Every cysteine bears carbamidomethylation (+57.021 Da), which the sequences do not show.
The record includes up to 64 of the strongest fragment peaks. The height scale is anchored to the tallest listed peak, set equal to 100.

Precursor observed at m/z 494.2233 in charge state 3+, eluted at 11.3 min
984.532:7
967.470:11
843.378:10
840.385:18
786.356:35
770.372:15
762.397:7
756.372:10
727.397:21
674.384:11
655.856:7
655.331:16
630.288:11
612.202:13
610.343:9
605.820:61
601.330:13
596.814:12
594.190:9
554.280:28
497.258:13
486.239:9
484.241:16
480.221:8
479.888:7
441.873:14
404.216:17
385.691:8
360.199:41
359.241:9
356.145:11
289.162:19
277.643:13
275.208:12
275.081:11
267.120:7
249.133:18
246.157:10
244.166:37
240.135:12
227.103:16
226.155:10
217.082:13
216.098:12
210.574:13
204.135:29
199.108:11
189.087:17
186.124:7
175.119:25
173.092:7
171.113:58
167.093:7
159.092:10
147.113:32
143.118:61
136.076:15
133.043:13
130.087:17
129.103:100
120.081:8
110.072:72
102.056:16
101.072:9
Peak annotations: imm(H) (110.072) | y1 (175.119) | y5^2 (249.133) | a3 (267.120) | y6^2 (277.643) | y3 (289.162) | y4 (360.199) | y13^3 (441.873) | y5 (497.258) | y6 (554.280) | b6-H2O (594.190) | b6 (612.202) | y7 (655.331) | y8 (756.372)
Potential peptides: {"(carb)-GGHDDSLTTGHAGGR": 0.80}

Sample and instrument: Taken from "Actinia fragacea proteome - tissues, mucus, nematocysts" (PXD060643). Material from Actinia fragacea was analysed. SDT lysis with sonication (tissues homogenised), FASP with trypsin digestion, C18 desalting; nano-LC-MS/MS on PepMap C18 column, Q Exactive HF, positive mode, data-dependent top-15 acquisition. Recorded for this sample: extract: SDT buffer protein extract, trypsin digest. Digestion was done with trypsin. Measured on Q Exactive HF (HCD).